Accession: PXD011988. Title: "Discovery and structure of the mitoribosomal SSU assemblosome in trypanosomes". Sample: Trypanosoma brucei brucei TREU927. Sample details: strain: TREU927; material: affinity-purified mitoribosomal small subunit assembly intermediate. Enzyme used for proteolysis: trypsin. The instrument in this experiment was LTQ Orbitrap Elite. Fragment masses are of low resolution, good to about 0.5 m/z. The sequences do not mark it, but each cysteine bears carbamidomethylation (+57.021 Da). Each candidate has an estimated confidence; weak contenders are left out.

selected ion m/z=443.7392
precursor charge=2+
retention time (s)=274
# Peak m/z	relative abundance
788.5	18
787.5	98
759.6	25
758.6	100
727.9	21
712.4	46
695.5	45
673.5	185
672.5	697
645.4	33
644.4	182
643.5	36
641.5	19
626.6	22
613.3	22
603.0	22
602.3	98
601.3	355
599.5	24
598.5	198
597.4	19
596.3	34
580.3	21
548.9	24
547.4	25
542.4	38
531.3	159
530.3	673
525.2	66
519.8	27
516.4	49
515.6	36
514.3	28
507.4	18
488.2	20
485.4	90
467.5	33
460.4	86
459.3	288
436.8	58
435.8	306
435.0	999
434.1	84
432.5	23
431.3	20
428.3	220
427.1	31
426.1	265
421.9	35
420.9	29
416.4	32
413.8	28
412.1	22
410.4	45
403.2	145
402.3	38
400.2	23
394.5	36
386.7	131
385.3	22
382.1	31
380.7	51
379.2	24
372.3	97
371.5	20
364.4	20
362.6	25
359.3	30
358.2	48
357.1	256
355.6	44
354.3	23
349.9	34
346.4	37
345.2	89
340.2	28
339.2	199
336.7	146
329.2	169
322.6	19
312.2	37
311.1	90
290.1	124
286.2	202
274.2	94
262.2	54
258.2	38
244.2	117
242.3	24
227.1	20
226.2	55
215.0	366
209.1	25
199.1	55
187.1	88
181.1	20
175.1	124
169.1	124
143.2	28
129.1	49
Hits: {"VDAAANAVR": "99%"}
Modified residues: none | Chemical formula: C36H63N13O13 | Calculated mass: 885.4668 Da | Backbone bonds with an ion: 8 of 8 | From protein: Aminotransferase class I/classII large domain-containing protein (Tb10.70.4120, Q38BR5) | Protein positions: 64-72 | Taxon: Trypanosoma brucei | Measured neutral mass: 885.464 Da
What each peak is:
* 175.1 = y1
* 187.1 = a2
* 215.0 = b2
* 258.2 = a3
* 274.2 = y2
* 286.2 = b3
* 329.2 = a4
* 336.7 = y7 2+
* 339.2 = b4-H2O
* 345.2 = y3
* 357.1 = b4
* 358.2 = b4 13C
* 428.3 = b5
* 435.0 = parent-H2O 2+
* 459.3 = y4
* 460.4 = y4 13C
* 530.3 = y5
* 531.3 = y5 13C
* 596.3 = b7-NH3
* 601.3 = y6
* 602.3 = y6 13C
* 613.3 = b7
* 672.5 = y7
* 673.5 = y7 13C
* 712.4 = b8
* 787.5 = y8
* 788.5 = y8 13C